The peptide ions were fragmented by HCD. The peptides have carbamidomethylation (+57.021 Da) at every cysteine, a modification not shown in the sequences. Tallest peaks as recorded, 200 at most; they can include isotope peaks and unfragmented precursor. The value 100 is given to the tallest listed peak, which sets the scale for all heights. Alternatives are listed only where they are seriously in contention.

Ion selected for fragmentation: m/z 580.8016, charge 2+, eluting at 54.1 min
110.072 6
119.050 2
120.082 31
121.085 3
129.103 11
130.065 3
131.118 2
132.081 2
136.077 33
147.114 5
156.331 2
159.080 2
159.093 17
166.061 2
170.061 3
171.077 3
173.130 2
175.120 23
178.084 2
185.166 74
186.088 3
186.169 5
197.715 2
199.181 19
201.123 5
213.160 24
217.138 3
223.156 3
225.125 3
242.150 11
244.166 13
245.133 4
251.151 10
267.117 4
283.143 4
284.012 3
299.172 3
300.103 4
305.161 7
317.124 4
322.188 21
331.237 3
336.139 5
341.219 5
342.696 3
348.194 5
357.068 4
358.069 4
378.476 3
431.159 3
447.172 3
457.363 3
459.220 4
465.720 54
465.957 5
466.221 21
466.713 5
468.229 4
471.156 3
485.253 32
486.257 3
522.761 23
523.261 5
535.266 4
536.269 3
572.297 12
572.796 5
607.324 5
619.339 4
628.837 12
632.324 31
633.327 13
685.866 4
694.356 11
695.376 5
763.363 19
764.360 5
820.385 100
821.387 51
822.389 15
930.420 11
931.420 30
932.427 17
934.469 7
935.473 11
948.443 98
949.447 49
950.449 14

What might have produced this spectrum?
VLQGMFYFR - 0.99

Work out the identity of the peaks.
y6 820.385 | y7 948.443 | a2 185.166 | y6 isotope 821.387 | y7 isotope 949.447 | immonium Y 136.077 | y3 485.253 | y4 632.324 | immonium F 120.082 | y7-NH3 931.420 | b2 213.160 | y1 175.120 | y2 322.188 | y5 763.363 | y7-NH3 isotope 932.427 | y6 2nd isotope 822.389 | y7 2nd isotope 950.449 | y4 isotope 633.327 | int LQ 242.150 | y2-NH3 305.161 | b3 341.219 | y5 isotope 764.360 | int GMF 336.139 | a2 isotope 186.169 | y3-NH3 468.229 | int LQG 299.172 | y3 isotope 486.257 | int QG 186.088 | immonium F isotope 121.085

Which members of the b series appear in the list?
b2 and b3.